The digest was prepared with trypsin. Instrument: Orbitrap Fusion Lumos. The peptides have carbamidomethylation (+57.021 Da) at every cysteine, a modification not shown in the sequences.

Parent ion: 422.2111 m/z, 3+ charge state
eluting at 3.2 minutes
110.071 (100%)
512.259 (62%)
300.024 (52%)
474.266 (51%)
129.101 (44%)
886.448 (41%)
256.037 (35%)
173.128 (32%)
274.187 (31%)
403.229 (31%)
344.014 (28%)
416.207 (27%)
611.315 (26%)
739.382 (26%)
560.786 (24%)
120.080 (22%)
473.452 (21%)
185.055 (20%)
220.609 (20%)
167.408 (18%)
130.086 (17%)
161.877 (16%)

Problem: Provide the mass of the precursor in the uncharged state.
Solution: The neutral mass is 1263.611 Da, from (m/z − 1.00728) × 3.

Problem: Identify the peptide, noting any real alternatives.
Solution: GSPHFQHAEVR
P(correct): 0.99
Runners-up: nothing close

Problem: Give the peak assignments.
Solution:
- immonium H, 110.071
- immonium F, 120.080
- y(2), 274.187
- y(3), 403.229
- precursor-H2O 3+, 416.207
- y(4), 474.266
- y(8) 2+, 512.259
- y(9) 2+, 560.786
- y(6), 739.382
- y(7), 886.448

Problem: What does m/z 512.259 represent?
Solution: At m/z 512.259: y(8) 2+, corresponding to the last 8 residues (HFQHAEVR), charge 2+.

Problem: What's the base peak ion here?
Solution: Assignment for m/z 110.071: immonium H, i.e. the immonium ion of histidine.